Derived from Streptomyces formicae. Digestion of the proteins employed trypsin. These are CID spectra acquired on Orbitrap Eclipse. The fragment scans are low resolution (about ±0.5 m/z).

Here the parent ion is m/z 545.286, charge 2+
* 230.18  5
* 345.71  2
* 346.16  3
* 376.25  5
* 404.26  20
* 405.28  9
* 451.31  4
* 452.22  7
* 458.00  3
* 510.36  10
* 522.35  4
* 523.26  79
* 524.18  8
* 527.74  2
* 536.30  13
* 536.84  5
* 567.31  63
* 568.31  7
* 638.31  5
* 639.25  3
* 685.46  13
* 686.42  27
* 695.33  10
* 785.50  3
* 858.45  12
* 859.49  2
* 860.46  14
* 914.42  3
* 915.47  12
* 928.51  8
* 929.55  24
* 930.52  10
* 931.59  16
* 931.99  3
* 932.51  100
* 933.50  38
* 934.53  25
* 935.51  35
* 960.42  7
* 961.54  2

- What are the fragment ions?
  y5 (523.26) | y6 +D (638.31) | b1 +(tmtpro)-F (452.22) | b2 +D (567.31) | b4 +GA (695.33) | b5 +Y (858.45) | b6 +G (915.47) | p-H2O++ (536.30) | y5 iso1 (524.18) | b2 iso1 (568.31) | y6 iso1 (639.25) | b5 iso1 (859.49)

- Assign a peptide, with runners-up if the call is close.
  (tmtpro)-FDGAYGR
Assignment confidence: 99%